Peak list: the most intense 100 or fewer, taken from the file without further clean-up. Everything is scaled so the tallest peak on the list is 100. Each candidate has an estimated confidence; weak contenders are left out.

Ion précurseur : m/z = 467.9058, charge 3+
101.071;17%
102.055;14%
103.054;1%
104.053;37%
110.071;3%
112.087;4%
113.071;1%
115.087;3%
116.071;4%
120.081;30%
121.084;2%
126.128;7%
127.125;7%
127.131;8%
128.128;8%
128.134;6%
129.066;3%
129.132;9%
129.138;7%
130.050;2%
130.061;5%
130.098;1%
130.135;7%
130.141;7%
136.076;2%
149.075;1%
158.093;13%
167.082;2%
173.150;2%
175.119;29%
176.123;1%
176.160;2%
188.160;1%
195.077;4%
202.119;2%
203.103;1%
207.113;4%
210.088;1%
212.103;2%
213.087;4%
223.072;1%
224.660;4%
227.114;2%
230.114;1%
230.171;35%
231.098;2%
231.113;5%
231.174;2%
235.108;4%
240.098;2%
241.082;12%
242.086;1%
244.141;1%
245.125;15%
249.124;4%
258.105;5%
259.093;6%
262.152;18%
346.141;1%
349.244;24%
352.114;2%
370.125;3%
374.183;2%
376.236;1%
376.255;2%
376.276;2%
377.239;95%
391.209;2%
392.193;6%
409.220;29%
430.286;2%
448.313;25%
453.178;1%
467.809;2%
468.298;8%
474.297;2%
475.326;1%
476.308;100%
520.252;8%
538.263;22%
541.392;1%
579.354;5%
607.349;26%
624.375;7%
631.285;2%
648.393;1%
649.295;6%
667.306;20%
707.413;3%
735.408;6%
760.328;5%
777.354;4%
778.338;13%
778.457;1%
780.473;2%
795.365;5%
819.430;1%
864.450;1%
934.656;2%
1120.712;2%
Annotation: 101.071 imm. Q, 102.055 imm. E, 104.053 imm. M, 112.087 imm. R-NH3, 120.081 imm. F, 121.084 imm. F M+1, 126.128 reporter ion, 127.125 reporter ion, 127.131 reporter ion, 128.128 reporter ion, 128.134 reporter ion, 129.132 reporter ion, 129.138 reporter ion, 130.135 reporter ion, 130.141 reporter ion, 158.093 y1-NH3, 175.119 y1, 176.123 y1 M+1, 207.113 internal FS-CO, 230.171 whole tag, 231.098 internal EE-CO, 231.174 whole tag M+1, 235.108 internal FS, 241.082 internal EE-H2O, 242.086 internal EE-H2O M+1, 244.141 y2-H2O, 245.125 y2-NH3, 259.093 internal EE, 262.152 y2, 349.244 a1, 377.239 b1, 391.209 y3-H2O, 392.193 y3-NH3, 409.220 y3, 448.313 a2, 476.308 b2, 520.252 y4-H2O, 538.263 y4, 579.354 a3, 607.349 b3, 649.295 y5-H2O, 667.306 y5, 707.413 a4, 735.408 b4, 777.354 y6-H2O, 778.338 y6-NH3, 795.365 y6, 864.450 b5
Proposed peptide: (+229.16)-FVMQEEFSR
Confidence in the match: high, 99%
Mods: a TMT 6/10/11-plex tag on the N-terminus | Calculated monoisotopic mass: 1400.6961 Da | Precursor error: -0.4 ppm | Protein: Protein disulfide-isomerase A3 (PDIA3, P30101) | Residues: 336-344 | Observed mass: 1400.696 Da

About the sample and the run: Taxonomy: Homo sapiens. Sample conditions: strain: iPSC line with NKX2-1 GFP and SFTPC tdTomato reporters; material: iPSC-derived alveolar epithelial type 2 cells; genotype: doxycycline-inducible KRAS G12D in AAVS1; extract: whole proteome; tmt mix: doxycycline vs vehicle. Protease used: trypsin. MS/MS acquired on Q Exactive HF-X. Note that fragments of known charge are reported as if singly charged.